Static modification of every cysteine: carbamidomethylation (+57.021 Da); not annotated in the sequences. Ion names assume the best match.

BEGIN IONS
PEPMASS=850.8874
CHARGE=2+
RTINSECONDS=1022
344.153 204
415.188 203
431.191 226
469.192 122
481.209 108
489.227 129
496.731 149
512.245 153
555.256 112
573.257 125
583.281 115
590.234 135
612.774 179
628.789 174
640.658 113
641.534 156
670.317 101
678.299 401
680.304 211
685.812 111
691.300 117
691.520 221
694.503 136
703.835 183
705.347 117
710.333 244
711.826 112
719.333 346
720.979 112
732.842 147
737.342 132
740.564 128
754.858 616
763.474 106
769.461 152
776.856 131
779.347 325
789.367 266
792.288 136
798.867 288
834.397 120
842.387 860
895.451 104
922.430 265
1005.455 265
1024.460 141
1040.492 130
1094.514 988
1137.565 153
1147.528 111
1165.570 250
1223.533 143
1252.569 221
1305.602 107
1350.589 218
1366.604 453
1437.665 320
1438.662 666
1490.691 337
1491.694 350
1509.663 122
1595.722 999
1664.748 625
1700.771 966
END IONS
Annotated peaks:
344.153 → int AASN
431.191 → y5-H2O
512.245 → b10++
583.281 → b12++
590.234 → y7-NH3
678.299 → y8
710.333 → b15-H2O++
719.333 → b15++
754.858 → b16++
779.347 → y9
789.367 → b17-H2O++
798.867 → y17-NH3++
842.387 → precursor-NH3++
922.430 → b9
1005.455 → b10-H2O
1094.514 → b11
1147.528 → b12-H2O
1165.570 → b12
1223.533 → y14
1252.569 → b13
1366.604 → b14
1437.665 → b15
1490.691 → b16-H2O
1491.694 → b16-NH3
1595.722 → b17
1700.771 → precursor
Candidate peptides:
#1 SRAYSASQATAASNAASS - very high
PTMs: none
Mass error: -9.3 ppm
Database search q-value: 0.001
Protein: Fibroin 2A (A0A8K1SRZ6)
Stretches of unproven order: S1-Y4, S5-A9

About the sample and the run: Digestion protease: trypsin. Instrument = timsTOF Pro.